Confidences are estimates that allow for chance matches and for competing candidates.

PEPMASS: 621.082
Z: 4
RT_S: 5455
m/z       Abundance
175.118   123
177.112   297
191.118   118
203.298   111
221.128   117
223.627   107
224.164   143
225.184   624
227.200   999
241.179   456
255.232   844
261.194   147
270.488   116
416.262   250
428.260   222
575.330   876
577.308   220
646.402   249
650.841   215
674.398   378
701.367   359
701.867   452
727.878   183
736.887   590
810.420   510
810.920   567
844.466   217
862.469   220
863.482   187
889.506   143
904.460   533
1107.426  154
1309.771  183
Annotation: 175.118: y1 +R | 416.262: y3 +QI | 577.308: y9 2+ | 650.841: y10 2+ +F | 701.367: y11 2+ +T | 736.887: y12 2+ +A | 810.420: y13 2+ +F | 904.460: y15 2+ +ST | 428.260: b4 | 575.330: b5 +F | 674.398: b6 +V | 727.878: y12-H2O 2+ | 844.466: b8-H2O | 646.402: a6 | 701.867: y11 2+ isotope | 810.920: y13 2+ isotope
Candidate: RTVAFVSTFATFFTRAFDQIR
Conf.: 99%
Other possibilities: n/a
Mods: none; Chemical formula: C116H173N31O30; Share of listed intensity explained: 54%; Bond coverage: 10 of 20; Organism: Drosophila melanogaster

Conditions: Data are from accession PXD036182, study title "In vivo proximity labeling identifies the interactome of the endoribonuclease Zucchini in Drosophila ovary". Source organism: Drosophila melanogaster. Ovaries lysed in SDS, acetone precipitated, urea denatured, reduced, alkylated, trypsin digested; biotinylated peptides enriched on streptavidin beads and eluted with acetonitrile/TFA; label-free LC-MS/MS on Orbitrap Eclipse. Conditions of this sample: material: ovary; extract: streptavidin-enriched biotinylated peptides. Proteins were proteolysed with trypsin. MS2 spectra: HCD, acquired on Orbitrap Eclipse.